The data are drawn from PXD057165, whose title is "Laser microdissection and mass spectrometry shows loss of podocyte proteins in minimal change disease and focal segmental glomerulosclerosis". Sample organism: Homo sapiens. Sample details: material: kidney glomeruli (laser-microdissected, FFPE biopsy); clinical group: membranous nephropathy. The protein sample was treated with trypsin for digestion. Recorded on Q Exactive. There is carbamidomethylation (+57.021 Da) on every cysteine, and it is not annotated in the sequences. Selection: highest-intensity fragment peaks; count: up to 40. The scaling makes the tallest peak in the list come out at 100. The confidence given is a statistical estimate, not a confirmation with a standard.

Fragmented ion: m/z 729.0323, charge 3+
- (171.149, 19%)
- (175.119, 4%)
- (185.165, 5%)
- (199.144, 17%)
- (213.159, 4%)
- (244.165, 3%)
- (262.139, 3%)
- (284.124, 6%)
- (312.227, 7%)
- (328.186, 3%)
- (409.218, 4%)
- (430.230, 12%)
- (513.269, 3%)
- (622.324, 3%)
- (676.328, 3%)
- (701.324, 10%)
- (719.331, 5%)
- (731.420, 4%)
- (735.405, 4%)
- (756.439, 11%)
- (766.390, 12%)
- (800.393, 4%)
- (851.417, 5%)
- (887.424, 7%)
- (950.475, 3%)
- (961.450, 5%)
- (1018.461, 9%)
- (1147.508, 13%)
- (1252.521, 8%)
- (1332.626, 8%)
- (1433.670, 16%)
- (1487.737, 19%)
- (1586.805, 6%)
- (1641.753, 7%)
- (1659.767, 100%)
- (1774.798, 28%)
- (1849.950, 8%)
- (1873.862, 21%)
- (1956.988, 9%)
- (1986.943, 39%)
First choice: VVIVDPETGKEMSVYEAYR (99%)
Monoisotopic mass: 2184.0773 Da | Precursor error: -1.0 ppm | From protein: Plectin (PLEC, Q15149) | Location: 4278-4296 | Measured neutral mass: 2184.075 Da | Stretches of unproven order: P6-E7, G9-K10, Y15-E16, A17-Y18
Assigned peaks:
1659.77,y14
1986.94,y17
1774.80,y15
1873.86,y16
171.15,a2
199.14,b2
1433.67,y12
1147.51,y9
701.32,y5
1018.46,y8
1332.63,y11
312.23,b3
1641.75,y14-H2O
887.42,y7
185.17,internal-VI-CO
213.16,internal-VI
409.22,y3
175.12,y1
800.39,y6
513.27,internal-PETGK
328.19,internal-IVD